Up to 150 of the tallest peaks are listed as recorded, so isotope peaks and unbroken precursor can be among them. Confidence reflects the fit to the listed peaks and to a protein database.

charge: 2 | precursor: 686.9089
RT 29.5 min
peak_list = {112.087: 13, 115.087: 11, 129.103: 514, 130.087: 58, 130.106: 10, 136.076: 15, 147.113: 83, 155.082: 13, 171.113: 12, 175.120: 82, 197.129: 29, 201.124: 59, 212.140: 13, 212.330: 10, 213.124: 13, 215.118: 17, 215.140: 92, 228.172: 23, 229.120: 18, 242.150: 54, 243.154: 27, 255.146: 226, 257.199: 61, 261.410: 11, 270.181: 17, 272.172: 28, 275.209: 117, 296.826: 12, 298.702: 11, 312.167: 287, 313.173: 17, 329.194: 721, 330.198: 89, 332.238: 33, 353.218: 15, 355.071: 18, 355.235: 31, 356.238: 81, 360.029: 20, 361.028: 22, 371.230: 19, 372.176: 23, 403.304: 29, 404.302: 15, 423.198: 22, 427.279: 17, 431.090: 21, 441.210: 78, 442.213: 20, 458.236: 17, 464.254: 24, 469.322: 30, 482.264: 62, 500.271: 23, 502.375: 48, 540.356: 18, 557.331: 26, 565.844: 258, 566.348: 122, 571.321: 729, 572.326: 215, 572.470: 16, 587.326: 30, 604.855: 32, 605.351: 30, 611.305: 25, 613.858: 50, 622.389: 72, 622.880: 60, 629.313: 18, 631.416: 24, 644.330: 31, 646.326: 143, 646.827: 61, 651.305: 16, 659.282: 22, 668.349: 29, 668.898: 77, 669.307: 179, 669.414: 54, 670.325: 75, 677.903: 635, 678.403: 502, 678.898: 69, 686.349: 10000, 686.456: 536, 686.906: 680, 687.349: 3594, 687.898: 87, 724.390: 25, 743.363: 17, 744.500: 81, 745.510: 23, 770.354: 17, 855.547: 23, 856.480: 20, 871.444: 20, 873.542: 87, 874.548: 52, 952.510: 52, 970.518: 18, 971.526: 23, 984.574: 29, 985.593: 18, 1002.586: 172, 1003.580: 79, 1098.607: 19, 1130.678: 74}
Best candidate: ELKEEIEVKKK (prob. 0.99)
Chemical formula: C61H109N15O20
Explained intensity: 19%
Backbone bonds with an ion: 10 of 10
Organism: Homo sapiens
Precursor neutral mass: 1371.803 Da
Order not fixed by the main ion series: none
Assigned peaks: 129.103 is y1-H2O | 130.087 is y1-NH3 | 130.106 is y1-H2O+i | 147.113 is y1 | 215.140 is a2 | 257.199 is y2-H2O | 275.209 is y2 | 353.218 is b3-H2O | 371.230 is b3 | 372.176 is int. EEI | 403.304 is y3 | 482.264 is b4-H2O | 500.271 is b4 | 502.375 is y4 | 557.331 is y9-NH3²⁺ | 565.844 is y9²⁺ | 566.348 is y9²⁺+i | 604.855 is b10-H2O²⁺ | 605.351 is b10-H2O²⁺+i | 611.305 is b5-H2O | 613.858 is b10²⁺ | 622.389 is y10²⁺ | 629.313 is b5 | 631.416 is y5 | 677.903 is prec-H2O²⁺ | 678.403 is prec-H2O²⁺+i | 686.906 is prec²⁺ | 724.390 is b6-H2O | 744.500 is y6 | 745.510 is y6+i | 871.444 is b7 | 873.542 is y7 | 874.548 is y7+i | 952.510 is b8-H2O | 970.518 is b8 | 984.574 is y8-H2O | 1002.586 is y8 | 1098.607 is b9 | 1130.678 is y9

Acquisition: This one is from Homo sapiens. Precursors were fragmented using HCD.